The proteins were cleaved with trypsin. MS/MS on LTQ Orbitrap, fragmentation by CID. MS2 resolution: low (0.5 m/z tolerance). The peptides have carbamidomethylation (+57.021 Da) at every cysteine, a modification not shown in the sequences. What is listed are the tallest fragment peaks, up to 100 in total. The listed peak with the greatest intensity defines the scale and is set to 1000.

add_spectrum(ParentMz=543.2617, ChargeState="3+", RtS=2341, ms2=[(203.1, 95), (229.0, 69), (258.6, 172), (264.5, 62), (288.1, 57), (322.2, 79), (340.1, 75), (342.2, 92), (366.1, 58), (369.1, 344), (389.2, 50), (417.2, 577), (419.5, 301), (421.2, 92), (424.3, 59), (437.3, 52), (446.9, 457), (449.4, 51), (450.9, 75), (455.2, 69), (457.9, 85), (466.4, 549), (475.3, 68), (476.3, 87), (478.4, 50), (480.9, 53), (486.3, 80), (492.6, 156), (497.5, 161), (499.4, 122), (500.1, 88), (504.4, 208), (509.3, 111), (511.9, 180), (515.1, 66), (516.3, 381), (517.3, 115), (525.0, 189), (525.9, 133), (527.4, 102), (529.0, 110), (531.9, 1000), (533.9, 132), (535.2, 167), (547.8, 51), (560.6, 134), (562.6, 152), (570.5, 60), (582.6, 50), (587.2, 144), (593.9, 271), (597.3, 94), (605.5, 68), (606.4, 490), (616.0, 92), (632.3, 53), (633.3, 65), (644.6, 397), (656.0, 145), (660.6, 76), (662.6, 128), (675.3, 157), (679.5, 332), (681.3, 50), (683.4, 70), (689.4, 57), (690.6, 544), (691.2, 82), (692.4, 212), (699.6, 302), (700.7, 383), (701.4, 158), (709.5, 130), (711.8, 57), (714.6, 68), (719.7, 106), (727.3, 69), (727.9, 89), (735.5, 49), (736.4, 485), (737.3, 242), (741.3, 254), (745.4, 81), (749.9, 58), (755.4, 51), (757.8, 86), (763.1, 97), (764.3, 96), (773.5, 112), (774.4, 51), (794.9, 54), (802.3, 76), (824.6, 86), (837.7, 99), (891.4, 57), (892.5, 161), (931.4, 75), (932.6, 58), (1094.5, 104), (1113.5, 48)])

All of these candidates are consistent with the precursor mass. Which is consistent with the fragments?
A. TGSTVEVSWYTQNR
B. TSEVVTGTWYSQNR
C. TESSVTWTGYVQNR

C; TESSVTWTGYVQNR. Matched b and y ions per candidate: 5 for A, 6 for B and 17 for C.

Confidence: very strong
Ion assignments:
y(3) 417.2
y(7)^2+ 419.5
b(8)^2+ 446.9
b(9)-H2O^2+ 466.4
b(9)^2+ 475.3
a(5) 476.3
b(5)-H2O 486.3
b(5) 504.4
y(4) 516.3
y(4) 13C 517.3
b(10)-H2O^2+ 547.8
b(11)-H2O^2+ 597.3
b(6) 605.5
b(11)^2+ 606.4
y(11)^2+ 656.0
y(5) 679.5
y(12)-H2O^2+ 690.6
y(12)^2+ 699.6
y(6) 736.4
y(6) 13C 737.3
b(7)-H2O 773.5
b(7)-H2O 13C 774.4
b(8) 892.5
b(9)-H2O 931.4